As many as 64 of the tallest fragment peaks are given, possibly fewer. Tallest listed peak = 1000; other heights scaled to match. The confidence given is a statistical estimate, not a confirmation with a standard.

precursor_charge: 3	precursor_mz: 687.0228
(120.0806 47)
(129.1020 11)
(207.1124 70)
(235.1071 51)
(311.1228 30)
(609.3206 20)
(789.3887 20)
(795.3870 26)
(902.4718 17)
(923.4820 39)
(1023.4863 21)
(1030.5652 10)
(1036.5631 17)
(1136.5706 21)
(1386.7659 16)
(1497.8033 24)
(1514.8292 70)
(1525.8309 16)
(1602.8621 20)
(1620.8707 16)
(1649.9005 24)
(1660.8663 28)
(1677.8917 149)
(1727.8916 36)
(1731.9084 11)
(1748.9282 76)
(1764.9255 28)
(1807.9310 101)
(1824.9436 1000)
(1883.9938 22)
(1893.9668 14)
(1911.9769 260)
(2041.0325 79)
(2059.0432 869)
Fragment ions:
- y2, 311.1228
- y6, 795.3870
- y7, 923.4820
- y8, 1036.5631
- y12, 1525.8309
- y14, 1727.8916
- y15, 1824.9436
- b2, 235.1071
- b7, 789.3887
- b9, 1023.4863
- b10, 1136.5706
- b14, 1620.8707
- b15, 1748.9282
- b16, 1911.9769
- y15-NH3, 1807.9310
- b14-H2O, 1602.8621
- b15-NH3, 1731.9084
- b16-H2O, 1893.9668
- a2, 207.1124
- a16, 1883.9938
- parent, 2059.0432
- Imm-F, 120.0806
Shortlist: {"FSPSDRVYALKDKLQYE": 0.99}
Mods: none
Theoretical neutral mass: 2058.0422 Da
Intensity explained: 85%
Bonds covered: 10 of 16
Protein: Interleukin 21 receptor (IL21R, E1BBE5)
Protein positions: 144-160
Neutral mass: 2058.047 Da

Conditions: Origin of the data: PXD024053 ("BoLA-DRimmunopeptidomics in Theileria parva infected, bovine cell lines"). The material is from Bos taurus. These peptides were analyzed without prior protease digestion.